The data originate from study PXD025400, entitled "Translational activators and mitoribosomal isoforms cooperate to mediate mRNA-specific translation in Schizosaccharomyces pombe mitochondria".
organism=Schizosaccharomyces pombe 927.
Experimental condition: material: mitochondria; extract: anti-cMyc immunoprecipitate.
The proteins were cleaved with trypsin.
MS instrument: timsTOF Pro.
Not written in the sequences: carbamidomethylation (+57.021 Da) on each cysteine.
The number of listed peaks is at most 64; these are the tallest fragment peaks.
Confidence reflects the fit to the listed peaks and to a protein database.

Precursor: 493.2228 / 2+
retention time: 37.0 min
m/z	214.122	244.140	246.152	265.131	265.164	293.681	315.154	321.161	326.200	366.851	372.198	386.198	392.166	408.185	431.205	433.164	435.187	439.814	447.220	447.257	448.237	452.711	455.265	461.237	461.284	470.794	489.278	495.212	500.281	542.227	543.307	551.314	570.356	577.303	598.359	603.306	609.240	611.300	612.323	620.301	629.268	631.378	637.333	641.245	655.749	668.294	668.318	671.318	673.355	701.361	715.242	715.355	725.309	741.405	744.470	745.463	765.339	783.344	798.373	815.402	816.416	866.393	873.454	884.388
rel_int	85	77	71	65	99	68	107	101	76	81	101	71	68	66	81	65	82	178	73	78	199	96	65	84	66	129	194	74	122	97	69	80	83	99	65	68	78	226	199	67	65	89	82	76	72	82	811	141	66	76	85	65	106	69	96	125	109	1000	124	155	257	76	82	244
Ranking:
#1 TTDGYLCR, 99%
Mods: only the fixed ones
Formula: C40H64N12O15S
Precursor error: -2.5 ppm
Share of listed intensity explained: 34%
Order taken from the database: L6-R8
Annotated peaks: 431.205 -> y3-NH3; 448.237 -> y3; 611.300 -> y4; 668.318 -> y5; 765.339 -> y6-H2O; 783.344 -> y6; 866.393 -> y7-H2O; 884.388 -> y7